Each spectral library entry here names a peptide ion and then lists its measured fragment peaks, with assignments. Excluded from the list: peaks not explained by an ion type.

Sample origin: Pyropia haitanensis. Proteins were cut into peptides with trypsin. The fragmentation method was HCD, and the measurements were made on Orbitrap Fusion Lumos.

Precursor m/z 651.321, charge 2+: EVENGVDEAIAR
175.120 | 31% (y1),
201.123 | 61% (a2),
211.108 | 19% (b2-H2O),
229.120 | 18% (b2),
430.278 | 17% (y4),
511.223 | 20% (b5-H2O),
559.319 | 43% (y5),
674.347 | 100% (y6),
830.439 | 56% (y8),
944.494 | 52% (y9),
1056.503 | 28% (b10),
1073.508 | 55% (y10)
ID confidence: 99%